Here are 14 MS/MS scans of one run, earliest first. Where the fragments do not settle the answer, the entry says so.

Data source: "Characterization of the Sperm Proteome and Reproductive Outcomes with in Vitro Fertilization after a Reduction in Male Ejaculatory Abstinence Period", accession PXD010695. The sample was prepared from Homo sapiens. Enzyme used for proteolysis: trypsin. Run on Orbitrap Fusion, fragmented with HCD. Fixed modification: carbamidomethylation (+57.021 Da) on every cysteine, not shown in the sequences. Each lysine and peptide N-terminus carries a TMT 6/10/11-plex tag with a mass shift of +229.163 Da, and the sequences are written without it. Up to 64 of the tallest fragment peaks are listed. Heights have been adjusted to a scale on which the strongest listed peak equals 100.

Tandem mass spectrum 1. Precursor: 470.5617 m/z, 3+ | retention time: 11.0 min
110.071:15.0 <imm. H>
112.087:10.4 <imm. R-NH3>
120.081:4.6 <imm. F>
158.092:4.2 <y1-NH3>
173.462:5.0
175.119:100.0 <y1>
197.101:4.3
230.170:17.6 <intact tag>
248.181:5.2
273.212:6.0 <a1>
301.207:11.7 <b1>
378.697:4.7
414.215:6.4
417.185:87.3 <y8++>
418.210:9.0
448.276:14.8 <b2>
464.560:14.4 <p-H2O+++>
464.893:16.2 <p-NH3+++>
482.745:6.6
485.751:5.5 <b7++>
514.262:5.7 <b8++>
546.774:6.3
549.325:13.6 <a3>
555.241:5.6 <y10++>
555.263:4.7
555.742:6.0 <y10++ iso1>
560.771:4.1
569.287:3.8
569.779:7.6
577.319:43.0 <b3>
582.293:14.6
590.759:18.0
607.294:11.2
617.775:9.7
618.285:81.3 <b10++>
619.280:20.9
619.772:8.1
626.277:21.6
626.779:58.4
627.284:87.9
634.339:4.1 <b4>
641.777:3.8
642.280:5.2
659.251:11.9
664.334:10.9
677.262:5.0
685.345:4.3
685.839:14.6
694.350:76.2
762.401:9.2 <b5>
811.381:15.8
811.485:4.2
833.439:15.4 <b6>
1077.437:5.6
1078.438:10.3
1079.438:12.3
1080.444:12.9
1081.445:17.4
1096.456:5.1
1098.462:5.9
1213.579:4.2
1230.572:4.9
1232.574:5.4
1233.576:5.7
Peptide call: AFEGQAHGADR and a sodium ion in place of a proton (+21.982 Da), position not fixed by the fragments 0.90

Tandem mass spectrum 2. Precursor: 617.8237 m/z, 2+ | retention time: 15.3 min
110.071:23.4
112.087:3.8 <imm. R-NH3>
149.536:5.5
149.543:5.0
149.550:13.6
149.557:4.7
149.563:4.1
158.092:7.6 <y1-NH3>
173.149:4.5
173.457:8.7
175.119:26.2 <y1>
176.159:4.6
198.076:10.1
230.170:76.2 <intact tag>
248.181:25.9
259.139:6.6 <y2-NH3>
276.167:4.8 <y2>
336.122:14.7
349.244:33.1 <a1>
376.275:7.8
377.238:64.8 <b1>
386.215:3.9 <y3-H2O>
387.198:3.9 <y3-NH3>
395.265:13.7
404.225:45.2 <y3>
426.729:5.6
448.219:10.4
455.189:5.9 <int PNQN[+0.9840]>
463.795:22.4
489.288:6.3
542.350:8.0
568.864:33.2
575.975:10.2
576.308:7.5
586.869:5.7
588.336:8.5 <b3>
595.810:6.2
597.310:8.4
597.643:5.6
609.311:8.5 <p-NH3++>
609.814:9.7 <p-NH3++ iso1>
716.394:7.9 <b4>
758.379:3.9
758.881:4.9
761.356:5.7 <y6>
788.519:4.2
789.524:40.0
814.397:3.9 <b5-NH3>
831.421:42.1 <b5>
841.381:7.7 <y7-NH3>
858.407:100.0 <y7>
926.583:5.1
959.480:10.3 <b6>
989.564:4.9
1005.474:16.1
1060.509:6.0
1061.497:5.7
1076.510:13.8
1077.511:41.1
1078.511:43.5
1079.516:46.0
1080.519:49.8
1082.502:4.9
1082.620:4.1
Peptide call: FPNQN[+0.9840]QTR 0.99
Calculated monoisotopic mass: 1233.6305 Da; Species: Homo sapiens

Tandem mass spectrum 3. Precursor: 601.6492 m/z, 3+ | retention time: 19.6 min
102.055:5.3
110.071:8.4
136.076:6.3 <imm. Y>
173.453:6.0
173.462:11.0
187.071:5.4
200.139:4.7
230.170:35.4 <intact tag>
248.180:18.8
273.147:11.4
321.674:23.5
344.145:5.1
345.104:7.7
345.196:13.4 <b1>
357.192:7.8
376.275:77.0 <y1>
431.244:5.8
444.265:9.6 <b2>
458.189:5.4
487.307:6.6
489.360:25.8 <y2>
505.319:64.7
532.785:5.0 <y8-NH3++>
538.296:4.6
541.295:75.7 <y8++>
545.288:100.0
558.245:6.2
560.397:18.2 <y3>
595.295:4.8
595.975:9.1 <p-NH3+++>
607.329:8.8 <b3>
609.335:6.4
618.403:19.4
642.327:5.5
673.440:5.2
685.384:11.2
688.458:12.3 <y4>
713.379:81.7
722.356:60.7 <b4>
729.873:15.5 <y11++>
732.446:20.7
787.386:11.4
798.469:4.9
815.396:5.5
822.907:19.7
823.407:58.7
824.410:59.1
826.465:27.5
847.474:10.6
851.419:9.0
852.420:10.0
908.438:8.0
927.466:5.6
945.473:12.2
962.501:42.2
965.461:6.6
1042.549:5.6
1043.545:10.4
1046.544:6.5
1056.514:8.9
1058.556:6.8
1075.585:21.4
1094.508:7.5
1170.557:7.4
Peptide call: DVYDQGGEQAIK + a sodium ion in place of a proton (+21.982 Da) (site open) 0.90
Species: Homo sapiens

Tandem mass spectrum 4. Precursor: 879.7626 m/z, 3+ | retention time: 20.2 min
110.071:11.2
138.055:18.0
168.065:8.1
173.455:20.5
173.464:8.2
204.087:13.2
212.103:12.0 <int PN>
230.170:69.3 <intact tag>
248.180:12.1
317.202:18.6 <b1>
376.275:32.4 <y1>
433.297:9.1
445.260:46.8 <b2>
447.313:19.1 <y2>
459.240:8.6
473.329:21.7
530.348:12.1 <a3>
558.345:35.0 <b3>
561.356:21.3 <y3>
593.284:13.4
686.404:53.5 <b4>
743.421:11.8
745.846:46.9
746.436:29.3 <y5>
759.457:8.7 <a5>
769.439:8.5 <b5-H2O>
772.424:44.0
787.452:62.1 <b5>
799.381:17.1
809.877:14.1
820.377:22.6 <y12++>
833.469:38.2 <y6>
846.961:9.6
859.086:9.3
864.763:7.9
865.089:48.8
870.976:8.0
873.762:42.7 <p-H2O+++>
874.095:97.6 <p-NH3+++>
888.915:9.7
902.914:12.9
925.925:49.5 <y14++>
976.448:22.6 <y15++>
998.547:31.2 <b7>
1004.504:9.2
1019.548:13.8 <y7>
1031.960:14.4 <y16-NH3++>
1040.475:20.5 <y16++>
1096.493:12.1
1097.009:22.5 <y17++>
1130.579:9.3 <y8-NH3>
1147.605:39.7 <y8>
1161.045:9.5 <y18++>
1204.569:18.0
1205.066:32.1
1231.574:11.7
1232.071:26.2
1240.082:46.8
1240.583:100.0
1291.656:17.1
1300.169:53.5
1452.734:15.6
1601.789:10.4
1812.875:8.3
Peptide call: SQIQTPNPNQDQWSGQNAK, carrying a calcium ion in place of two protons (+37.947 Da) at an undetermined site 0.90
Species: Homo sapiens

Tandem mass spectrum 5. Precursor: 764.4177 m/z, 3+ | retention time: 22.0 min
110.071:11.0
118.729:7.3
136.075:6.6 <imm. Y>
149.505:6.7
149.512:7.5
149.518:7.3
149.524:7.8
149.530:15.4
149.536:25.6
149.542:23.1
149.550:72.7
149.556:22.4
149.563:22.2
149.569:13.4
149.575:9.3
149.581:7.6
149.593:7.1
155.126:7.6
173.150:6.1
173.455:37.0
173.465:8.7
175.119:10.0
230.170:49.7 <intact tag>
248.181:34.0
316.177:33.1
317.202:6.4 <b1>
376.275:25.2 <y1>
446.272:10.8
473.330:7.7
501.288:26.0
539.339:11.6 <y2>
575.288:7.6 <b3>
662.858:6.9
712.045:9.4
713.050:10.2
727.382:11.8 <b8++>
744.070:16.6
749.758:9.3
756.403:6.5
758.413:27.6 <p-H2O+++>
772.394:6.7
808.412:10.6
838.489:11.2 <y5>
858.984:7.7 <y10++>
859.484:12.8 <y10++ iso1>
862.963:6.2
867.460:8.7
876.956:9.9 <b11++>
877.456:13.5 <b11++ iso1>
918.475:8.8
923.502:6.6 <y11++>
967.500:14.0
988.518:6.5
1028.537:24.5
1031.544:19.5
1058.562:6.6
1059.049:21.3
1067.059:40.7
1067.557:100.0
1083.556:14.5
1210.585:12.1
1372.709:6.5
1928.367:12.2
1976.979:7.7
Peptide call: SEEQLKEEGIEYK plus a sodium ion in place of a proton (+21.982 Da), site not determined 0.40

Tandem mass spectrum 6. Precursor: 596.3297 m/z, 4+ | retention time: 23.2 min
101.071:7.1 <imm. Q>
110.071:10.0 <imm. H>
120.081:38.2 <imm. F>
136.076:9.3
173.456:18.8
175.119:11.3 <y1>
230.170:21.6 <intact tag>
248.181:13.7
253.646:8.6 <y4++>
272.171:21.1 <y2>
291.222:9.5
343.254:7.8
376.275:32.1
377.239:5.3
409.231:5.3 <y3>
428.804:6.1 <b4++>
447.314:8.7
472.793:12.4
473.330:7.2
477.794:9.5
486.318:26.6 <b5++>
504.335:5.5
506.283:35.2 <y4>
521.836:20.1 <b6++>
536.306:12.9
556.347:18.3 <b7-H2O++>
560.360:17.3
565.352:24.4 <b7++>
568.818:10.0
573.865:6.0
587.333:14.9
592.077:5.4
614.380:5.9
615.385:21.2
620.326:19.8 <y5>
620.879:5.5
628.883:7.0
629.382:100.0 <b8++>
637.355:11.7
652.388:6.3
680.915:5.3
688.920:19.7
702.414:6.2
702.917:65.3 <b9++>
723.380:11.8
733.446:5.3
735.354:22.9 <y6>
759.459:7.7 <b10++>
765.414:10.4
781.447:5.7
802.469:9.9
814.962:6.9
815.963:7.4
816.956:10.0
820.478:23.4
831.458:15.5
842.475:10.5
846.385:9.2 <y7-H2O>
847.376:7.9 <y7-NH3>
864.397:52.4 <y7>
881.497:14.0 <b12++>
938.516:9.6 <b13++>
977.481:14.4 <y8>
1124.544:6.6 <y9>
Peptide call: VGIKDASQFIEDNPHPR as its M+1 isotope 0.99
Calculated monoisotopic mass: 2380.2905 Da; Species: Homo sapiens

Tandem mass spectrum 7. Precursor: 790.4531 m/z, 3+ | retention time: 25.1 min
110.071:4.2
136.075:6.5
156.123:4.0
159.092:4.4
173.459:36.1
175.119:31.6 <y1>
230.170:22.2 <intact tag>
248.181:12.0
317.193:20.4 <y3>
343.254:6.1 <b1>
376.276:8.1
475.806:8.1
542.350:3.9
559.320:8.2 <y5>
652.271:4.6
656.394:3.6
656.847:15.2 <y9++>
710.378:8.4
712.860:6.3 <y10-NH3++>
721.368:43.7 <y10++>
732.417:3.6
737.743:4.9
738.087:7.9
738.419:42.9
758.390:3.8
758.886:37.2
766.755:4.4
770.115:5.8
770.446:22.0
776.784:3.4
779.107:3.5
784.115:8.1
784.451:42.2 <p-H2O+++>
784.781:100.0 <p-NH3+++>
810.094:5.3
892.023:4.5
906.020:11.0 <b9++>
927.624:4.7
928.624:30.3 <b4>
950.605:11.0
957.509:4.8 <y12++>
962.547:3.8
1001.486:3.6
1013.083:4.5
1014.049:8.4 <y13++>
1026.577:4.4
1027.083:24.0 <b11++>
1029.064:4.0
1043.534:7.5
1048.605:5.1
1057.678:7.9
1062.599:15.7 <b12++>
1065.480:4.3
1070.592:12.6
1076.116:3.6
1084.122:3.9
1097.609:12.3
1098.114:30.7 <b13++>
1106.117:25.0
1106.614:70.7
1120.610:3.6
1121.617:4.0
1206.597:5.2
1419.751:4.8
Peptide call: ILKDEMNKEIEAAR with a sodium ion in place of a proton (+21.982 Da) (unlocalised) 0.90
Species: Homo sapiens

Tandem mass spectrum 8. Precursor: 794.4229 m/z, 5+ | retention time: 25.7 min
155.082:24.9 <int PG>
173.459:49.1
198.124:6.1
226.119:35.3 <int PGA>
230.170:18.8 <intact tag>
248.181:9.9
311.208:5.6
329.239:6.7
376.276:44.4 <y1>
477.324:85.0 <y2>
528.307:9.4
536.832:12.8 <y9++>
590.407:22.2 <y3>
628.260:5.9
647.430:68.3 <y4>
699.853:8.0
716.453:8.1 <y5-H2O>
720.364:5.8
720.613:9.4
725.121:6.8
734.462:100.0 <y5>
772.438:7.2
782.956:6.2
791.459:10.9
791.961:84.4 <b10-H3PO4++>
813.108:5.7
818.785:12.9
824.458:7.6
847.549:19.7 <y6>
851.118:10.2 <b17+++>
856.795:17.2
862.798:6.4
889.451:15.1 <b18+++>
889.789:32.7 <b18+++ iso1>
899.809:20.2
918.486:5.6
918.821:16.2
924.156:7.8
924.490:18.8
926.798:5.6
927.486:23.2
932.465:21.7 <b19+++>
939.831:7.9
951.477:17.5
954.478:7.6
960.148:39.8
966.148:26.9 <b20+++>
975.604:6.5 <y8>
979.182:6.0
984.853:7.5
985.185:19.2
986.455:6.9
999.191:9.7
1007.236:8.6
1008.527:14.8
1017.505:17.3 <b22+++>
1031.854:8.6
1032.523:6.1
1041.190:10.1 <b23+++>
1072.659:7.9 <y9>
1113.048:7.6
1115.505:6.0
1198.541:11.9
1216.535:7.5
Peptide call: KLCERPLASS[+79.9663]PPRLYEDDETPGALSGLTK 0.70; KLCERPLAS[+79.9663]SPPRLYEDDETPGALSGLTK 0.10
Positional isomers that this scan does not fully resolve.

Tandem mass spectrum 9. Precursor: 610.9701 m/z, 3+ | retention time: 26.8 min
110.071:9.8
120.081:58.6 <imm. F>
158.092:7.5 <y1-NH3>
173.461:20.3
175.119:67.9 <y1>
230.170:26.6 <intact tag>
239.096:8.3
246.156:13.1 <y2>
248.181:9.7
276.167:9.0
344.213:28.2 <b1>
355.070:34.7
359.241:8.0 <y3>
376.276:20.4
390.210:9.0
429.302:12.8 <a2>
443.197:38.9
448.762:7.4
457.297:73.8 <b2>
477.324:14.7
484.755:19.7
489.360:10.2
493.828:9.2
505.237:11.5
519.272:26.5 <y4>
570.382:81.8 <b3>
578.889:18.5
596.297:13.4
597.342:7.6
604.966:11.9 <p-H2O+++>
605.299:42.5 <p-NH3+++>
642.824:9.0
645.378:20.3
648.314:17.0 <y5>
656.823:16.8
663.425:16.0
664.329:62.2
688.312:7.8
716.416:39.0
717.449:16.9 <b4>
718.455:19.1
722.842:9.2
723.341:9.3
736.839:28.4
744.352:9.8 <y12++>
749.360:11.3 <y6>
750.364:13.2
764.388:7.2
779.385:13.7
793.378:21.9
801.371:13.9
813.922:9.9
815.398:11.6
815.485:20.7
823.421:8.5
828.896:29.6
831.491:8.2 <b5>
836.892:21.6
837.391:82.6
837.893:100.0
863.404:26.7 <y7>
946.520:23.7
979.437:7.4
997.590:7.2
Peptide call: NLLFNDNTECLAR + a sodium ion in place of a proton (+21.982 Da) (site open) 0.90
Species: Homo sapiens

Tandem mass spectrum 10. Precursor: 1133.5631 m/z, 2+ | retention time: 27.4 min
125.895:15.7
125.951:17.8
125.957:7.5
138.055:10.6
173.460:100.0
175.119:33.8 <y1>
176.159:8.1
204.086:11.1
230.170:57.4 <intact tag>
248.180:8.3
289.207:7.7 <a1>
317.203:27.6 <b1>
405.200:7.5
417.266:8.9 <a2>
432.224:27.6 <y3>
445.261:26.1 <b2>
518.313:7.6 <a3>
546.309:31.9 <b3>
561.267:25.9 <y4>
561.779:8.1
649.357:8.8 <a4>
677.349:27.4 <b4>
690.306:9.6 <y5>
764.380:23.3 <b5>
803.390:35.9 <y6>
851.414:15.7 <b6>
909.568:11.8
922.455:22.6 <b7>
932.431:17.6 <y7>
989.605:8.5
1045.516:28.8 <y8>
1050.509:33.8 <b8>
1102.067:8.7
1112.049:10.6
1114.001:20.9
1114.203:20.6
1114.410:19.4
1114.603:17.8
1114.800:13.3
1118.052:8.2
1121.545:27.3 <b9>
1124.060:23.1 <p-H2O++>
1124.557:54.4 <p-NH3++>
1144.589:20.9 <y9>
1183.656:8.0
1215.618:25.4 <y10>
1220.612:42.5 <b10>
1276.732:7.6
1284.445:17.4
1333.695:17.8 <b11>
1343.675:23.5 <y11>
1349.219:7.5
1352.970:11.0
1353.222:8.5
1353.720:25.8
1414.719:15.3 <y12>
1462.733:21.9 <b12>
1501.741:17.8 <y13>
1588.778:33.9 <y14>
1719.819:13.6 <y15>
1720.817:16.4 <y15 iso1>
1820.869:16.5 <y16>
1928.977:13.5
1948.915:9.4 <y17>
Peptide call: SQTMSSAQAVLELEEQER as its M+1 isotope 0.99
Calculated monoisotopic mass: 2264.1157 Da; Species: Homo sapiens

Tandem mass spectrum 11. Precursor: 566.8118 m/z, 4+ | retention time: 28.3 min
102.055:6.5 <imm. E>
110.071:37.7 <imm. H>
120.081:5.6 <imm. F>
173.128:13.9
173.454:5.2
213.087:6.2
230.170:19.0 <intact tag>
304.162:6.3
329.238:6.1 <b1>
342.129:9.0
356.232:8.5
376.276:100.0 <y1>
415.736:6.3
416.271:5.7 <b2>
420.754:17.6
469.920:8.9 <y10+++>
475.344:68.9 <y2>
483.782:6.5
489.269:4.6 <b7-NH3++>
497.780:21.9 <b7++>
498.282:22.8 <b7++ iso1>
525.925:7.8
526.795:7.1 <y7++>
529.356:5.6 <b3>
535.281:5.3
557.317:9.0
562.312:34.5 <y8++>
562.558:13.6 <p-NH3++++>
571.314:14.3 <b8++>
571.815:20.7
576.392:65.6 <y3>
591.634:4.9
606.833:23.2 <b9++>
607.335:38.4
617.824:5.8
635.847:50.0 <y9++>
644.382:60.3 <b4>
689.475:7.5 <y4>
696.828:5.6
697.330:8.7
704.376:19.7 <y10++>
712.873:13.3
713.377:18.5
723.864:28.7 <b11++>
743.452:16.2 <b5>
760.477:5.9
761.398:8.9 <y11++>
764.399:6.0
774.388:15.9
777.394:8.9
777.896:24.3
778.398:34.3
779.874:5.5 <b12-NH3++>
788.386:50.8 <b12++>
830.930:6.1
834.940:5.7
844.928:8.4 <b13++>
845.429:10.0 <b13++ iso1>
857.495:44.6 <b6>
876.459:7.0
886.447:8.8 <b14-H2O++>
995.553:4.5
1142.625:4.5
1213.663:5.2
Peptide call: VSLDVNHFAPDELTVK plus a sodium ion in place of a proton (+21.982 Da), site not determined 0.90
Species: Homo sapiens

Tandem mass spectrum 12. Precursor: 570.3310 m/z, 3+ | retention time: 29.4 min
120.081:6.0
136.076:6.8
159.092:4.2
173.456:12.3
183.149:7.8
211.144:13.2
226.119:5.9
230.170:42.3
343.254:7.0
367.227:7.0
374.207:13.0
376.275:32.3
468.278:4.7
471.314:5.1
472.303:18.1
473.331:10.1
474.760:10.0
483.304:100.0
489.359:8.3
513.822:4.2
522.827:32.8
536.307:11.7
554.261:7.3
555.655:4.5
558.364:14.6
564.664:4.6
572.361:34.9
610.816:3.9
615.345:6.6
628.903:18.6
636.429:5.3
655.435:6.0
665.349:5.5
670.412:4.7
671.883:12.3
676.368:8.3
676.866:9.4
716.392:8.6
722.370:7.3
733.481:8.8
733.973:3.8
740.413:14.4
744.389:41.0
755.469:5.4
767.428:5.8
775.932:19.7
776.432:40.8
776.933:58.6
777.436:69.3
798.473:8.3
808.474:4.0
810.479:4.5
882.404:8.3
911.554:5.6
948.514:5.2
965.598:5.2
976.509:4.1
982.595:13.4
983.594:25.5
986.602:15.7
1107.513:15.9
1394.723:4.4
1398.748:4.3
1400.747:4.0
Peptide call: unidentified

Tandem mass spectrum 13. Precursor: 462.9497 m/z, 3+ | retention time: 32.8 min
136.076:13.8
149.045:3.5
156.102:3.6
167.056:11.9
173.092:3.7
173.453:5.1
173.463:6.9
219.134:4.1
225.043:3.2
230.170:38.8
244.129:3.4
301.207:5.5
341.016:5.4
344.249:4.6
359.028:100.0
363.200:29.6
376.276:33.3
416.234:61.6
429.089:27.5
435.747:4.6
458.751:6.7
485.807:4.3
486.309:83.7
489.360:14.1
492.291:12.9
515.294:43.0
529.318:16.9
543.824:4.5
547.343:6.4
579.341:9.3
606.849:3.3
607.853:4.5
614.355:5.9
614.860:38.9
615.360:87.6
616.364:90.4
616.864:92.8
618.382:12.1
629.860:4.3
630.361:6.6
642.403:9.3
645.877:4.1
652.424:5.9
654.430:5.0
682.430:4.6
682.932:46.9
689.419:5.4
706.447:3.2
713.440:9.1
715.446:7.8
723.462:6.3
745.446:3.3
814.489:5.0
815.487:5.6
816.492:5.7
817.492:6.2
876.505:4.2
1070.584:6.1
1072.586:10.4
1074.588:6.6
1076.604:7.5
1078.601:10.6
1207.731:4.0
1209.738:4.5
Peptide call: not identified

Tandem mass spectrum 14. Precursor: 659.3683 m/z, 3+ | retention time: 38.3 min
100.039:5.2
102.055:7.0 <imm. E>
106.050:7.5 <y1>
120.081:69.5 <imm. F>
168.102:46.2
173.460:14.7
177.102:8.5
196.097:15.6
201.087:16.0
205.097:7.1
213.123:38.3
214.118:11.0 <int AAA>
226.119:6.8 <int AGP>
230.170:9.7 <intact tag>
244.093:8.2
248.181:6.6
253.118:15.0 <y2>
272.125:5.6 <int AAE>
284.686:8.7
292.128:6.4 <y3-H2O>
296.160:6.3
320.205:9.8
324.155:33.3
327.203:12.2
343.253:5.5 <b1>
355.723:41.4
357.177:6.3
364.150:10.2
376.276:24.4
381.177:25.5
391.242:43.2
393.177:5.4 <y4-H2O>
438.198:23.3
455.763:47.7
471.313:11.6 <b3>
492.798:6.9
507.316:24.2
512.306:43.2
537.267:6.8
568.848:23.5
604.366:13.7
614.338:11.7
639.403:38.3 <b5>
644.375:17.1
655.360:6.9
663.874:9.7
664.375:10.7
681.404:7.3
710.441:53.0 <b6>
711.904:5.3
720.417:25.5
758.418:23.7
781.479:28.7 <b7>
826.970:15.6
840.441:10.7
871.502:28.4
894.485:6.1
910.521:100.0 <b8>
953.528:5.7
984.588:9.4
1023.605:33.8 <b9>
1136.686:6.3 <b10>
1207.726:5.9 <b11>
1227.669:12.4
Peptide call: LAGPAAAELLAATVSTGFS 0.99
Calculated monoisotopic mass: 1975.0829 Da; Species: Homo sapiens; Specificity: one end was not made by the enzyme